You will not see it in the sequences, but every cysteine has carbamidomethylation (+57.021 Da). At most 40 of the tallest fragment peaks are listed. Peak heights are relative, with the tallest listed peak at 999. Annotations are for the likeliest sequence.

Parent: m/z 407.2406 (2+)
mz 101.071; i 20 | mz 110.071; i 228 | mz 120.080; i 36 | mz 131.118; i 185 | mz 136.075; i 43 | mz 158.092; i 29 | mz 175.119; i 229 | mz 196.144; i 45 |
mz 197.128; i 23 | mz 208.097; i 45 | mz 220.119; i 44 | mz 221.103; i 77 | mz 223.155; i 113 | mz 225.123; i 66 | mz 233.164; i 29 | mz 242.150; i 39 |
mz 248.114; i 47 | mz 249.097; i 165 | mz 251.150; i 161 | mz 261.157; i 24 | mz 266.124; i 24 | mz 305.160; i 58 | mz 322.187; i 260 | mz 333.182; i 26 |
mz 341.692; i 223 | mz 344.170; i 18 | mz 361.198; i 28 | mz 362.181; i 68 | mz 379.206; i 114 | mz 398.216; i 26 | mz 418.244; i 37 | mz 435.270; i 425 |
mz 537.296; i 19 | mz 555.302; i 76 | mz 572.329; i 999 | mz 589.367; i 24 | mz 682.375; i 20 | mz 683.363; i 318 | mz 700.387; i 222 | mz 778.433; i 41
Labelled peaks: 175.12 y1, 435.27 y3, 251.15 b2, 322.19 b3, 379.21 b4, 158.09 y1-NH3, 305.16 y2-NH3, 418.24 y3-NH3, 361.20 b4-H2O, 223.16 a2, 242.15 int(LAG), 110.07 imm H, 120.08 imm F
Call: HLAGLFR (prob. 0.85)
Modifications: none | Theoretical neutral mass: 812.4657 Da | Error: +1.2 ppm | Intensity explained: 38%

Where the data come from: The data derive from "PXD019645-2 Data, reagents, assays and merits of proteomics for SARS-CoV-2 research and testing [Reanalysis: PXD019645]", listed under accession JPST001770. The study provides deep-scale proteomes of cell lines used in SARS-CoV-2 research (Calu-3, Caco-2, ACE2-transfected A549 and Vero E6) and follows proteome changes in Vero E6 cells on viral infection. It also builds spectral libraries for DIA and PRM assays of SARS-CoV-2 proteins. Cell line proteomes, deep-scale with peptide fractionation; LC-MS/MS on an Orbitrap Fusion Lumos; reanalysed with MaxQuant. The digestion used trypsin. Acquired on Orbitrap Fusion Lumos.